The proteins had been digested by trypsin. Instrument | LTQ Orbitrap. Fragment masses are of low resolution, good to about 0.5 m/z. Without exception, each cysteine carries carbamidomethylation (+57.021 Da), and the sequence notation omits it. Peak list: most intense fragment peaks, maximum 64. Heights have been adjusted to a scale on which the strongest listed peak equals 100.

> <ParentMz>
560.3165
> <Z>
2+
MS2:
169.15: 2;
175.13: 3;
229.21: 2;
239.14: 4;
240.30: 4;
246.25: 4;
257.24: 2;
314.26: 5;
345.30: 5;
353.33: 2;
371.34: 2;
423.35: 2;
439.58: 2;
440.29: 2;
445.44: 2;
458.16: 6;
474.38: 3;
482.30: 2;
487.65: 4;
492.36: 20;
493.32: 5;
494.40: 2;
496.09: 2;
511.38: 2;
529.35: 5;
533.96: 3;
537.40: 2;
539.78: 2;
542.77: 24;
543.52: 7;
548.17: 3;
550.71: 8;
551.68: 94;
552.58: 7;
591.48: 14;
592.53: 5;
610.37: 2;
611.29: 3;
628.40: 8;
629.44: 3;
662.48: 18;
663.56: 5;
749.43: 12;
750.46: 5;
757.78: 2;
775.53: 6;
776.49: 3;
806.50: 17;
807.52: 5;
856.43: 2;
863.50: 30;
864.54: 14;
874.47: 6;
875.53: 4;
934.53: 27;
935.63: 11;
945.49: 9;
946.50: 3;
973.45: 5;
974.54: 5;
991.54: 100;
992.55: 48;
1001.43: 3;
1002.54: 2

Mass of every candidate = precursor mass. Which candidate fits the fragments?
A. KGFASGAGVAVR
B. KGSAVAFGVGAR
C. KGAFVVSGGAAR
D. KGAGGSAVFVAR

Answer: D
Matched fragment ions of the b and y series: 10 for A, 9 for B, 10 for C and 22 for D.

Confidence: 99%
Fragment matches: 991.54 = y11 | 551.68 = precursor-H2O++ | 992.55 = y11 13C | 863.50 = y9 | 934.53 = y10 | 492.36 = y4 | 662.48 = y6 | 806.50 = y8 | 591.48 = y5 | 864.54 = y9 13C | 749.43 = y7 | 935.63 = y10 13C | 945.49 = b11 | 628.40 = b8 | 874.47 = b10 | 775.53 = b9 | 807.52 = y8 13C | 314.26 = b4 | 974.54 = y11-NH3 | 493.32 = y4 13C | 345.30 = y3 | 529.35 = b7 | 592.53 = y5 13C | 750.46 = y7 13C | 663.56 = y6 13C | 246.25 = y2 | 239.14 = b3-H2O | 875.53 = b10 13C | 175.13 = y1 | 946.50 = b11 13C | 776.49 = b9 13C | 611.29 = b8-NH3 | 474.38 = y4-H2O | 629.44 = b8 13C | 371.34 = b5 | 610.37 = b8-H2O | 440.29 = b6-H2O | 856.43 = b10-H2O | 511.38 = b7-H2O | 353.33 = b5-H2O | 257.24 = b3 | 169.15 = b2-NH3